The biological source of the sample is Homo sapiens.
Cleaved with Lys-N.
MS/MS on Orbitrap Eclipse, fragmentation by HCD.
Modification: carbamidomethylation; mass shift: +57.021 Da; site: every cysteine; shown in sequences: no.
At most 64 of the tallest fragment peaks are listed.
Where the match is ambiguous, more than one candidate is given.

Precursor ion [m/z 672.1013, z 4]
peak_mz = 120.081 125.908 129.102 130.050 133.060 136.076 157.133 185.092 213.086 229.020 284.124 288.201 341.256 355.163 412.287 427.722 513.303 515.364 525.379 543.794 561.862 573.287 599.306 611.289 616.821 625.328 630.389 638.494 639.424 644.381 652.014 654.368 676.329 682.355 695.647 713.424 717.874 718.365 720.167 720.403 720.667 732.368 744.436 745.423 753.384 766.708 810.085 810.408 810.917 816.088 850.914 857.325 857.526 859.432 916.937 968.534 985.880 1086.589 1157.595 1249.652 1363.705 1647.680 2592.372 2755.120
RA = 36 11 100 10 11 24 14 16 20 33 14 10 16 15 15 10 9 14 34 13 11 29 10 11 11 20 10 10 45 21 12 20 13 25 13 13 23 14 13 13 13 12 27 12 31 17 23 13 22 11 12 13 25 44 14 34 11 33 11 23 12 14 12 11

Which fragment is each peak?
639.42	b6
859.43	y15++
525.38	b5
968.53	b9
1086.59	y9
753.38	y13++
573.29	y15+++
744.44	y6
857.53	y7
682.36	y11++
136.08	immonium Y
717.87	y12++
1249.65	y10
810.92	y14++
213.09	internal-DP
625.33	y10++
185.09	internal-DP-CO
341.26	b3
355.16	internal-PDAA
412.29	b4
515.36	y4
916.94	y16++
284.12	internal-PDA
543.79	y9++
1363.71	y11
850.91	y15-NH3++
616.82	y10-NH3++
288.20	y2
630.39	y5

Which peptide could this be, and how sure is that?
KVIAINVDDPDAANYNDINDVKRL - 99%

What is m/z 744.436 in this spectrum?
mz=744.436; ion=y6; description=the last 6 residues (NDVKRL), charge 1+

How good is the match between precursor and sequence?
Theoretical m/z 672.1015; mass error -0.3 ppm.

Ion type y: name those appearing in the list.
y2, y4, y5, y6, y7, y9, y10, y11, y12, y13, y14, y15 and y16.

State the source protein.
Inorganic pyrophosphatase (PPA1, Q15181), residues 155 to 178.